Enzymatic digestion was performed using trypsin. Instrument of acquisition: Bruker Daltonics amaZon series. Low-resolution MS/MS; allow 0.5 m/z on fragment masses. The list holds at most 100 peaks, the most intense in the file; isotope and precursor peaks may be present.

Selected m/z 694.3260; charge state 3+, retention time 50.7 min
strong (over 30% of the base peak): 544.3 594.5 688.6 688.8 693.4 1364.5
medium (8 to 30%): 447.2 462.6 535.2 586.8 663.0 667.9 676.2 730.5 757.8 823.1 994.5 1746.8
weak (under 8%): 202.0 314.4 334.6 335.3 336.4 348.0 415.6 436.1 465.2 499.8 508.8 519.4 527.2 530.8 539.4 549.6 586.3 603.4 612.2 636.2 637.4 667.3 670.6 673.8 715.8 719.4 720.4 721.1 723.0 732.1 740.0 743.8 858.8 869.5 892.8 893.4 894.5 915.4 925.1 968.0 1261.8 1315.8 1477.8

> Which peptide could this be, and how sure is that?
- KATHEYGAGTATYYMTTSK (99%)

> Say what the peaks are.
335.3 [y3]; 436.1 [y4]; 447.2 [y7^2]; 508.8 [b10^2]; 535.2 [b11-18^2]; 539.4 [a5]; 544.3 [b11^2]; 594.5 [y16^3 or b12^2]; 603.4 [y11-18^2]; 612.2 [y11^2]; 676.2 [y13^2 or b13^2]; 688.6 [p-18^3]; 730.5 [y6 or b6]; 757.8 [y14^2 or b14^2]; 893.4 [y7]; 994.5 [y8]; 1746.8 [b16]

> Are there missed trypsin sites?
After K1; 1 in total.